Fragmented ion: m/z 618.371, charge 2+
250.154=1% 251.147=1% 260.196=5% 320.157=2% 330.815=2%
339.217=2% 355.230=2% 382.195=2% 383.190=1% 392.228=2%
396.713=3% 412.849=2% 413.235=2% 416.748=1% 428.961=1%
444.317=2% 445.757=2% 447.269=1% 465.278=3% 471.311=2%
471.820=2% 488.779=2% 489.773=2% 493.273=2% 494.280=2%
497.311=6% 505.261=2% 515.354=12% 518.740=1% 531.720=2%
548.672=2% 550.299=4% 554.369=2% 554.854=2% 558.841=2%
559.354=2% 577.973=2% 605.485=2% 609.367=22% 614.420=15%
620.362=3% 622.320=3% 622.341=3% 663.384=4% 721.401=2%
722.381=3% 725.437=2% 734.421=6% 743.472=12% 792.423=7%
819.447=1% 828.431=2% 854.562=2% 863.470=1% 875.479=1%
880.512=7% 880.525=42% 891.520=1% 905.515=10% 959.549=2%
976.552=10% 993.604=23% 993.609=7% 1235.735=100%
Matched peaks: y2 +LK 260.196 | y4 +LA 444.317 | y5 +A 515.354 | y6 +V 614.420 | y7 +E 743.472 | y8 +H 880.525 | y9 +L 993.609 | y9++ 497.311 | b4 493.273 | b5 +E 622.320 | b6 +V 721.401 | b7 +A 792.423 | b7++ 396.713 | b8 +L 905.515 | b9 +A 976.552 | b9++ 488.779 | a4 465.278 | precursor-H2O++ 609.367 | precursor 1235.735
Best hit: EILHEVALALK
Probability correct: 99%
Alternatives: none
Modified residues: none; Calculated mass: 1234.7285 Da; Backbone bonds with an ion: 8 of 10; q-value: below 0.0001; Taxon: Caulobacter vibrioides

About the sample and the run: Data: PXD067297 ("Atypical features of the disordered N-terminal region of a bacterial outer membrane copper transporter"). The specimen is from Caulobacter vibrioides NA1000. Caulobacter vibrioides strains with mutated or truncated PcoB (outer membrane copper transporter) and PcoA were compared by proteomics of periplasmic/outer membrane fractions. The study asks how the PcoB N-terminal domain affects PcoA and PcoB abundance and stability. Sample details: strain: NA1000; medium: PYE. Digestion was done with trypsin. Instrument: timsTOF Pro.